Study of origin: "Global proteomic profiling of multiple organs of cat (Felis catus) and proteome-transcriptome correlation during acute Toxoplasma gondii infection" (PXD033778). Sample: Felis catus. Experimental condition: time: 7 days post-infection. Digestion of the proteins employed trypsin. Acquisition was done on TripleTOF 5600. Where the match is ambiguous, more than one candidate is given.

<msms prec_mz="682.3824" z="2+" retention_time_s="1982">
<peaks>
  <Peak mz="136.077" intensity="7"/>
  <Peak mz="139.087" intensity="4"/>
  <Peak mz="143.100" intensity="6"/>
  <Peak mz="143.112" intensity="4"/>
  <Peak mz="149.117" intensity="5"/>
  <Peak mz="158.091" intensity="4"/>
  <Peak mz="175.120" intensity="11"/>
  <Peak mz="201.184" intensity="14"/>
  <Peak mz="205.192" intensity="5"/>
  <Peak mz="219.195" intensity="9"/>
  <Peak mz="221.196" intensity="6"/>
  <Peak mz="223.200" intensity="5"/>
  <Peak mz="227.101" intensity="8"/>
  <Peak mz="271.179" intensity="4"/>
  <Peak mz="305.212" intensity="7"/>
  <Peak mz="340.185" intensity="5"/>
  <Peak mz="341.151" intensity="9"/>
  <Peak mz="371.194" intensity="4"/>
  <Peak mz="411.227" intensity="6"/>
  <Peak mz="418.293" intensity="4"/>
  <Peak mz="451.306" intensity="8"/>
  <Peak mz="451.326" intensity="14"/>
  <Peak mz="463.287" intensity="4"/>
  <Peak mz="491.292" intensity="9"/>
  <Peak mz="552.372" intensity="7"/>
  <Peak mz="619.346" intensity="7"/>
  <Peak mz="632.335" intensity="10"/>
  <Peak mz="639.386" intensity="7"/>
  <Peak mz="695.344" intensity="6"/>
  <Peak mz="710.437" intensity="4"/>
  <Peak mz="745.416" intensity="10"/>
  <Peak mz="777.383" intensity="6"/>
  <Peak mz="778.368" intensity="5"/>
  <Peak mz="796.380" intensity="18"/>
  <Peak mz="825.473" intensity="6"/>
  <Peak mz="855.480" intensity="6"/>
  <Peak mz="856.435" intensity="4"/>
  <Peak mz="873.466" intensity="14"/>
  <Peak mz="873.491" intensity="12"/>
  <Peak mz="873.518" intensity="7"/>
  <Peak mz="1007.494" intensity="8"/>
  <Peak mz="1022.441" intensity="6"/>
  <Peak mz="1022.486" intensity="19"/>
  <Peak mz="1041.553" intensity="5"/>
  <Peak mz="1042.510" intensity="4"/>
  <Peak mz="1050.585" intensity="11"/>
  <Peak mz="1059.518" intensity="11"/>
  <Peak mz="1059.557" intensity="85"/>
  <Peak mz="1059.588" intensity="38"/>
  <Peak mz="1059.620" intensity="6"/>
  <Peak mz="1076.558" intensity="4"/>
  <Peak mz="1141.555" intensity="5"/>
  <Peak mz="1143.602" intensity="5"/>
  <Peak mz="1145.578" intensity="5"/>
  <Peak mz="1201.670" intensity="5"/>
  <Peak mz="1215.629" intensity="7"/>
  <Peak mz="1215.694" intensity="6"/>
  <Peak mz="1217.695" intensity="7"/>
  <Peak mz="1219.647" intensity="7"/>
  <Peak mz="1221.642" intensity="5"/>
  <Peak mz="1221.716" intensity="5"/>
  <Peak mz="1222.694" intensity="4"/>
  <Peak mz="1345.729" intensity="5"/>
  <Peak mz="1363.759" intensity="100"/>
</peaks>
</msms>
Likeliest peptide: [iTRAQ8plex]-WQLSEQLR
Assignment confidence: firm, 98%
Chemical formula: C54[13C]7H98N17[15N]O17; Monoisotopic mass: 1362.7563 Da; Precursor mass error: -4.4 ppm; Bonds covered: 5 of 7; Protein match: Rho GTPase activating protein 4 (ARHGAP4, A0ABI7VRY7); Organism: Felis catus; Measured neutral mass: 1362.750 Da
Peak annotations:
175.12,y1 +R
632.34,y5
745.42,y6 +L
873.49,y7 +Q
491.29,b1 +[iTRAQ8plex]-W
619.35,b2 +Q
1076.56,b6
158.09,y1-NH3
271.18,y2-NH3
855.48,y7-H2O
1059.56,b6-NH3
1363.76,parent
371.19,internal-EQL
305.21,whole tag